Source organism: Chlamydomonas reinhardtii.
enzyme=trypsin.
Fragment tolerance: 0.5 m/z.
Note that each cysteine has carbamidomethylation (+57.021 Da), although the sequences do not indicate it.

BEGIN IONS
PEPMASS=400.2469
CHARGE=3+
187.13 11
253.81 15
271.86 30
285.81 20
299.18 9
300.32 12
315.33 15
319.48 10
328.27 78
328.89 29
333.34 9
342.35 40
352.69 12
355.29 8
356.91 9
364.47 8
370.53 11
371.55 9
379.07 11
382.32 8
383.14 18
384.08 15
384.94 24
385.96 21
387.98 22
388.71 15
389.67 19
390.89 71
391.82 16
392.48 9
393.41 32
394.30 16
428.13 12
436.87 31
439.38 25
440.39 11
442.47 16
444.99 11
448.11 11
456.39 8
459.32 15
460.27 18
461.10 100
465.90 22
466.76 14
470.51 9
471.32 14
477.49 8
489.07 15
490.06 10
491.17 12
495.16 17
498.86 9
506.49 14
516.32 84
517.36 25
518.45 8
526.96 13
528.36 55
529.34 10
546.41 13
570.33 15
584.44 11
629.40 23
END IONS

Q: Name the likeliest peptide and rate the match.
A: RKGEVLGGLAAK [99%]

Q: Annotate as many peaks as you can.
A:
459.32	y5
516.32	y6 +G
629.40	y7 +L
315.33	y7^2
364.47	y8^2 +V
471.32	b4
570.33	b5 +V
328.27	b10^3
526.96	b11^2 +A
342.35	b6^2 or b3
517.36	y6 isotope

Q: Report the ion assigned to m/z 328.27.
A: m/z 328.27 corresponds to b10^3, i.e. the first 10 residues (RKGEVLGGLA), charge 3+.